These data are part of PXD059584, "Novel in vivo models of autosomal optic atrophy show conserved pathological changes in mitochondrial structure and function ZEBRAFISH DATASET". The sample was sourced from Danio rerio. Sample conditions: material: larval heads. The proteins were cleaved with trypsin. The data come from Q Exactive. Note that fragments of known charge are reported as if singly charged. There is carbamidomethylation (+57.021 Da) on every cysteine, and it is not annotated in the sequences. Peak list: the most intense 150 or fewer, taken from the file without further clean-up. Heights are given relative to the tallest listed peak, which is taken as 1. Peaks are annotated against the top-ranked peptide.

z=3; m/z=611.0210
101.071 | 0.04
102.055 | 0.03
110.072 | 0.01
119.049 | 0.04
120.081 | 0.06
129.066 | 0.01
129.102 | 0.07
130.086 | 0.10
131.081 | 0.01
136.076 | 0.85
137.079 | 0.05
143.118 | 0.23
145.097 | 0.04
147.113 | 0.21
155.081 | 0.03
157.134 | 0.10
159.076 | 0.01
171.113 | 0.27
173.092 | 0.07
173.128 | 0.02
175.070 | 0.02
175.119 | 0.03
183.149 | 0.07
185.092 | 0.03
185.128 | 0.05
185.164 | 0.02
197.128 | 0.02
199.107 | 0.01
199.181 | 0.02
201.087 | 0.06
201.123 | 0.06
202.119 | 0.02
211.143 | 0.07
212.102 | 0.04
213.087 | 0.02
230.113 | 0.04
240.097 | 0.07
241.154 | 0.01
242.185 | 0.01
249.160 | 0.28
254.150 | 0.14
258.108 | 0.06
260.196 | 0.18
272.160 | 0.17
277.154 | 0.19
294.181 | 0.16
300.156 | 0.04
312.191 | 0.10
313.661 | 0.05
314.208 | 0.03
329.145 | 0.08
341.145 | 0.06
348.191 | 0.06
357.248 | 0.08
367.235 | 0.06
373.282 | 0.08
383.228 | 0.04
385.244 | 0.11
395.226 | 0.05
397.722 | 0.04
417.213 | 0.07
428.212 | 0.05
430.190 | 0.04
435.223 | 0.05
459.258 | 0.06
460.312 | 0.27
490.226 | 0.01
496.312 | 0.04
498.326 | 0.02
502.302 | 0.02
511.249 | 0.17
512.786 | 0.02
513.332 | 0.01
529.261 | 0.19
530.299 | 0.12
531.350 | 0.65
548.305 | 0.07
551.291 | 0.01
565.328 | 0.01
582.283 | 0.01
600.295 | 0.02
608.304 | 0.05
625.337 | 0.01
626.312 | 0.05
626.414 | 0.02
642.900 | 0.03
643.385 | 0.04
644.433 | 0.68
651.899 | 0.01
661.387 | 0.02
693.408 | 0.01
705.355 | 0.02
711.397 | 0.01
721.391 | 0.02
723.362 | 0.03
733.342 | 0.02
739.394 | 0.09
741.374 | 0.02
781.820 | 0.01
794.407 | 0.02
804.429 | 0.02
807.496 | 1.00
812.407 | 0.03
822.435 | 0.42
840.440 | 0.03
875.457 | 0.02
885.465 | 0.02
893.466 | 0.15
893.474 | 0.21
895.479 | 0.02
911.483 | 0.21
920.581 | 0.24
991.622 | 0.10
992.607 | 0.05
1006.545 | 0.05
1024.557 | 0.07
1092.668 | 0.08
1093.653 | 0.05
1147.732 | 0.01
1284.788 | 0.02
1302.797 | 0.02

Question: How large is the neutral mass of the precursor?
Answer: M = (m/z − 1.00728) × 3 = 1830.041 Da.

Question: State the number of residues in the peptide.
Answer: Peptide length = 17 residues.

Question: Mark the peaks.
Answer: 147.113 y1 +K, 260.196 y2 +I, 373.282 y3 +L, 460.312 y4 +S, 531.350 y5 +A, 644.433 y6 +I, 807.496 y7 +Y, 920.581 y8 +L, 991.622 y9 +A, 496.312 y9²⁺, 1092.668 y10 +T, 1302.797 y12 +PL, 651.899 y12²⁺, 171.113 b2 +VA, 300.156 b3 +E, 428.212 b4 +Q, 529.261 b5 +T, 626.312 b6 +P, 739.394 b7 +L, 840.440 b8 +T, 911.483 b9 +A, 1024.557 b10 +L, 129.102 y1-H2O, 130.086 y1-NH3, 242.185 y2-H2O, 314.208 y6-NH3²⁺, 1284.788 y12-H2O, 642.900 y12-H2O²⁺, 643.385 y12-NH3²⁺, 511.249 b5-H2O, 608.304 b6-H2O, 721.391 b7-H2O, 822.435 b8-H2O, 893.474 b9-H2O, 1006.545 b10-H2O, 143.118 a2, 272.160 a3, 131.081 int. AS-CO, 145.097 int. TA-CO, 155.081 int. TA-H2O, 157.134 int. AL-CO, 159.076 int. AS, 173.092 int. TA, 173.128 int. SL-CO, 183.149 int. PL-CO, 185.128 int. AL, 199.107 int. TP, 201.087 int. AE, 201.123 int. SL, 202.119 int. QT-CO, 211.143 int. PL, 212.102 int. QT-H2O, 230.113 int. QT, 240.097 int. EQ-H2O, 249.160 int. LY-CO, 258.108 int. EQ, 277.154 int. LY, 294.181 int. TPL-H2O, 312.191 int. TPL, 329.145 int. AEQ, 348.191 int. ALY, 383.228 int. PLTA, 385.244 int. IASL, 430.190 int. AEQT, 435.223 int. YIAS, 101.071 immonium Q, 102.055 immonium E, 136.076 immonium Y, 137.079 immonium Y+i

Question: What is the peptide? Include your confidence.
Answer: VAEQTPLTALYIASLIK (0.90)